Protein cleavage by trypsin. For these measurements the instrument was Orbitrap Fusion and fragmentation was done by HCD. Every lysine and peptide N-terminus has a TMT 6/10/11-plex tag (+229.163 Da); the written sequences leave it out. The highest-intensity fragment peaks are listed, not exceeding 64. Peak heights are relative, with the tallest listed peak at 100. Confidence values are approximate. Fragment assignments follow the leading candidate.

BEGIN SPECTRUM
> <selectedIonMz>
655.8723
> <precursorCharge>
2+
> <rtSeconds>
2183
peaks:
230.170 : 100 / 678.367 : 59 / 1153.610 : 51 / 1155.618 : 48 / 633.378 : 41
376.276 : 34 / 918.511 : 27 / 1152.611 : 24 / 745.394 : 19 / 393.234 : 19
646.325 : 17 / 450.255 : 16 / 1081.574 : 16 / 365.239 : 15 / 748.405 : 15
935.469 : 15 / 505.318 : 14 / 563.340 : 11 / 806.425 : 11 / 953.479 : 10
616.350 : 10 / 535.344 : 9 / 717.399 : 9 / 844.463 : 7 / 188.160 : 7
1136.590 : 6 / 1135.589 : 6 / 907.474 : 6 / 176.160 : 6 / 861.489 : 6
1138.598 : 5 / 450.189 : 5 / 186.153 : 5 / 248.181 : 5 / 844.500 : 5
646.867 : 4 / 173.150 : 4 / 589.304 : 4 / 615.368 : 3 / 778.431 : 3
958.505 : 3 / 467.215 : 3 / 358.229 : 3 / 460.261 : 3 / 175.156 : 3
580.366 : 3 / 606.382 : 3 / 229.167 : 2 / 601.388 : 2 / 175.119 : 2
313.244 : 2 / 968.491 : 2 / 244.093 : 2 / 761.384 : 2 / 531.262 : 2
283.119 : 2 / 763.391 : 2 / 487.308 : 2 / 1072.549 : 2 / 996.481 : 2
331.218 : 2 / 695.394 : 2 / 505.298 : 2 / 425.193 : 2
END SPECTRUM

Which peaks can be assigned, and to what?
cleaved tag (230.170), b4 (678.367), y3 (633.378), y1 (376.276), y6 (918.511), b1 (393.234), b2 (450.255), a1 (365.239), y4 (748.405), b6 (935.469), y2 (505.318), b3 (563.340), b5 (806.425), y3-NH3 (616.350), a3 (535.344), y5-NH3 (844.463), a6 (907.474), y5 (861.489), parent-H2O²⁺ (646.867), y3-H2O (615.368), a5 (778.431), DQ internal (244.093), y2-H2O (487.308)

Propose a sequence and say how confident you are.
YGLDQEK, 99%

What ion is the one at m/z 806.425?
It is b5 at m/z 806.425: the first 5 residues (YGLDQ), charge 1+.

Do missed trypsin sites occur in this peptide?
No missed sites.

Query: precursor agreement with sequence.
Compared with the calculated m/z (655.8715), the error amounts to +1.3 ppm.